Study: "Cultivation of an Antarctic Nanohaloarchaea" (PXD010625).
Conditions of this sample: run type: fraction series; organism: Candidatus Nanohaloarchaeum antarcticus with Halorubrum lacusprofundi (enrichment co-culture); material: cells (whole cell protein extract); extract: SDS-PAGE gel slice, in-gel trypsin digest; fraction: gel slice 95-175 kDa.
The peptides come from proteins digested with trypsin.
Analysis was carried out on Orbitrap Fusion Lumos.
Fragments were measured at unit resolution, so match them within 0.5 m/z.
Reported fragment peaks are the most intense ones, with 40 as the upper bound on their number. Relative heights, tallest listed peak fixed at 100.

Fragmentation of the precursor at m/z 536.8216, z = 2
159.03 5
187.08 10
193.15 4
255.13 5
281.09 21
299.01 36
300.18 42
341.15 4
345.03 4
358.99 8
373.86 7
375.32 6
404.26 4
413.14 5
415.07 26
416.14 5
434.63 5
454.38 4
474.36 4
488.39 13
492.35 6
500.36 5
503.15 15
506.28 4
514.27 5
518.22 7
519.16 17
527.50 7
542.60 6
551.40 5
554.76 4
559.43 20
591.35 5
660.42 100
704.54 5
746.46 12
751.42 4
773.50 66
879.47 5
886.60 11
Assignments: y3 +SIR 375.32 | y4 +L 488.39 | y5 +A 559.43 | y6 +T 660.42 | y7 +I 773.50 | y8 +L 886.60 | b2 +DA 187.08 | b3 +L 300.18 | b4 +I 413.14 | b5 +T 514.27 | a2 159.03
Leading candidate: DALITALSIR
P(correct): 0.99
PTMs: none; Residues whose order the peaks leave open: D1-A2, S8-R10